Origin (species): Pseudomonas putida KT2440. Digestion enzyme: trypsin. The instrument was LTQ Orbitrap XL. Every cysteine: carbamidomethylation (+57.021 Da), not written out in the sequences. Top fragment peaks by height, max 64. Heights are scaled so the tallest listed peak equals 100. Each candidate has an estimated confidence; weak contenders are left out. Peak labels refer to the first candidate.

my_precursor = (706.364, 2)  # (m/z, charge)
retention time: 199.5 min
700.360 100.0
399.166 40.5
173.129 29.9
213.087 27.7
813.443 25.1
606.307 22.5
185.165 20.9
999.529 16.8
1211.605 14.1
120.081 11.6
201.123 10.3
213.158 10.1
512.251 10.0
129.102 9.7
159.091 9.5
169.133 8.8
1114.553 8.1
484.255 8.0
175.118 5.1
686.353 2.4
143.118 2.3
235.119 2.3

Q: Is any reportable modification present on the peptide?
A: None.

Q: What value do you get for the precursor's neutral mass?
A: The m/z less the proton mass (1.00728), all multiplied by 2, is 1410.713 Da.

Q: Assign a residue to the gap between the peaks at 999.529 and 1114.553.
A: Observed 115.024, residue mass 115.027, matched to aspartate (D).

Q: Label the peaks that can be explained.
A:
- 159.091: Imm-W
- 173.129: a2
- 175.118: y1
- 201.123: b2
- 213.087: PD internal
- 399.166: PDW internal
- 512.251: LPDW internal
- 606.307: y10²⁺
- 700.360: y6
- 813.443: y7
- 999.529: y8
- 1114.553: y9
- 1211.605: y10

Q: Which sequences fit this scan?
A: SLPDWLPDELAR
Chance of being right: 0.99

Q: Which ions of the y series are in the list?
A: y1, y6, y7, y8, y9 and y10.